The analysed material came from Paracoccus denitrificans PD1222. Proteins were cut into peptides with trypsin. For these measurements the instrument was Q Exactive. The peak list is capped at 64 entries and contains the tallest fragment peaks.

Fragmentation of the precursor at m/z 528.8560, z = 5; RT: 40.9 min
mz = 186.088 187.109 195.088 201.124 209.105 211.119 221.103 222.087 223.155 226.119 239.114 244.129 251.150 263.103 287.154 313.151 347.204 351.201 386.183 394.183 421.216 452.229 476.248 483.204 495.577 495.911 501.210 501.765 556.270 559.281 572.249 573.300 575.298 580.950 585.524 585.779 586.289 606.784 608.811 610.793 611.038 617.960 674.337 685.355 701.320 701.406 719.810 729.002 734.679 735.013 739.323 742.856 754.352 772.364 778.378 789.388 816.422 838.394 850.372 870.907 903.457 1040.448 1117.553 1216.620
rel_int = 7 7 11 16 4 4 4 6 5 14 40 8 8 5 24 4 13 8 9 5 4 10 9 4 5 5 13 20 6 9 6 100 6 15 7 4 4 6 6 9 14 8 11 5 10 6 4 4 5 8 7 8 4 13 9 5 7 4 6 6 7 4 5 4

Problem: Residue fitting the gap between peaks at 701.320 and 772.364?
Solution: The spacing comes out at 71.044. That corresponds to alanine (A), residue mass 71.037.

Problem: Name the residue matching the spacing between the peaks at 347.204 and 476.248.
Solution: They sit 129.044 apart, and that matches glutamate (E) (residue mass 129.043).

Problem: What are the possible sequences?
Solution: SLTHFDAQGQAHMVDVSDKPETAR (0.99)

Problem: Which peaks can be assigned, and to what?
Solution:
- y5, 573.300
- int(TH), 239.114
- y5^2+, 287.154
- y9^2+, 501.765
- b2, 201.124
- y16^3+, 580.950
- int(THFD), 501.210
- b7, 772.364
- y3, 347.204
- y12^2+, 674.337
- y8^2+, 452.229
- b6, 701.320
- y4, 476.248
- int(THF), 386.183
- y14^2+, 778.378
- y10^2+, 559.281
- y6^2+, 351.201
- y13^2+, 742.856
- int(DK), 244.129
- y20^3+ isotope, 735.013
- y8, 903.457
- int(QG), 186.088
- y7, 816.422
- int(VS), 187.109
- y11^2+, 608.811
- y5-NH3, 556.270
- int(FD), 263.103
- y13^3+ isotope, 495.911
- y20^3+, 734.679
- y10, 1117.553
- y13^3+, 495.577
- int(GQAH), 394.183
- int(TH-CO), 211.119
- b4-H2O, 421.216
- y11, 1216.620
- int(HMVD), 483.204
- int(AH), 209.105
- int(TH-H2O), 221.103
- b7-H2O, 754.352